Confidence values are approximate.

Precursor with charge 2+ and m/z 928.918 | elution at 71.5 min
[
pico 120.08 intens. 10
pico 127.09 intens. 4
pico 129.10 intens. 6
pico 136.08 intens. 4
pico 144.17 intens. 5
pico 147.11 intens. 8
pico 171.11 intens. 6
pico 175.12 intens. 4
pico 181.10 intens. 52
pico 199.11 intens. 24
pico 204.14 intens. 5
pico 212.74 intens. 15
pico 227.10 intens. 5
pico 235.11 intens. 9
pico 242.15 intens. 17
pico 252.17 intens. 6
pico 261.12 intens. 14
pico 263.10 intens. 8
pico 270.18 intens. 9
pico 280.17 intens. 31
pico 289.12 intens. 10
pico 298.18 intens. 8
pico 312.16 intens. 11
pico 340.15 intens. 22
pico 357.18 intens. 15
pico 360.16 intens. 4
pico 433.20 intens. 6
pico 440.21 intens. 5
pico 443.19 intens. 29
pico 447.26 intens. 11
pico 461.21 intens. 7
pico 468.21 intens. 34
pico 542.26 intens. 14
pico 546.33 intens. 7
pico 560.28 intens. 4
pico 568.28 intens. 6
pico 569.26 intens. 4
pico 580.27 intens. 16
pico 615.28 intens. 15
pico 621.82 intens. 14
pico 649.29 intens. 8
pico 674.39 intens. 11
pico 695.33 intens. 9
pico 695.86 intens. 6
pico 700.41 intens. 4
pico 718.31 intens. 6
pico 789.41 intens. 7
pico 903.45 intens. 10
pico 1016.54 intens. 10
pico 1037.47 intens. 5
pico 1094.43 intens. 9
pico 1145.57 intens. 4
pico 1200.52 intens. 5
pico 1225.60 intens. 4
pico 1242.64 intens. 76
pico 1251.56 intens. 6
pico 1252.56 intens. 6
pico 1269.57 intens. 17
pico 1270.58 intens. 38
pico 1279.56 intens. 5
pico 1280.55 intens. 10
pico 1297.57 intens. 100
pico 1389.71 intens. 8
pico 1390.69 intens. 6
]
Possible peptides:
1. DFPTVPYS(+27.99)NLDFNDGK	85%
Mods: formylation on S8
Bond coverage: 10 of 15
Taxon: Danio rerio
Residues the ladder does not order: D1-F2, S8-D11, N13-D14
Explained peaks: 147.11 [y1] | 204.14 [y2] | 433.20 [y4] | 580.27 [y5] | 1037.47 [y9] | 1200.52 [y10] | 1297.57 [y11] | 649.29 [y11^2] | 263.10 [b2] | 360.16 [b3] | 461.21 [b4] | 560.28 [b5] | 129.10 [y1-H2O] | 1279.56 [y11-H2O] | 1280.55 [y11-NH3] | 443.19 [b4-H2O] | 542.26 [b5-H2O] | 235.11 [a2] | 280.17 [internal-PTV-H2O] | 298.18 [internal-PTV] | 718.31 [internal-PYS(+27.99)NLD] | 120.08 [Imm-F] | 136.08 [Imm-Y]

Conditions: The sample is from Danio rerio. Sample details: material: gastrointestinal tract. enzyme=trypsin. These are HCD spectra acquired on Q Exactive HF.